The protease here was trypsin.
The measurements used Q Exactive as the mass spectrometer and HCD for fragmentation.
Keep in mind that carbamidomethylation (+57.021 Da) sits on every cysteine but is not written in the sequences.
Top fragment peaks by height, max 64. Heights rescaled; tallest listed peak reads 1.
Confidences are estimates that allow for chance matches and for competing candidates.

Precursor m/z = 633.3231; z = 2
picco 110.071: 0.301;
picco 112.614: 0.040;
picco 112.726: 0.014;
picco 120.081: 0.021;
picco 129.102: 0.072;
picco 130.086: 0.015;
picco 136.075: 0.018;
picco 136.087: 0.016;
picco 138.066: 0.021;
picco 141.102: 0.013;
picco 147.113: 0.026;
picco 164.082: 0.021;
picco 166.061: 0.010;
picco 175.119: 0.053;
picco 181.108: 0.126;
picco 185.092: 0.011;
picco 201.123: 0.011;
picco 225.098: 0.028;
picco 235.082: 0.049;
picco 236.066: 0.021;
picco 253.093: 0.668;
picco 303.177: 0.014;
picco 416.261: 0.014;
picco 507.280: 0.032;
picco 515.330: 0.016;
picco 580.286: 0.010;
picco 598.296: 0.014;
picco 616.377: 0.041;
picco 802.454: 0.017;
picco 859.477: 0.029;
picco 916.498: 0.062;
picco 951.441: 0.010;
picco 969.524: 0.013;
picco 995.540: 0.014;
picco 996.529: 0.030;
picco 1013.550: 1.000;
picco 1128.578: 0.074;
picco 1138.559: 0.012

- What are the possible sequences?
  HDPGGWTVIQR (prob. 99%)

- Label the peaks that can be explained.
  110.071: imm H, 175.119: y1, 201.123: int TV, 225.098: a2, 235.082: b2-H2O, 253.093: b2, 303.177: y2, 416.261: y3, 507.280: y9^2, 515.330: y4, 598.296: int PGGWTV, 616.377: y5, 802.454: y6, 859.477: y7, 916.498: y8, 995.540: y9-H2O, 996.529: y9-NH3, 1013.550: y9, 1128.578: y10

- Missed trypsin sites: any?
  None were missed.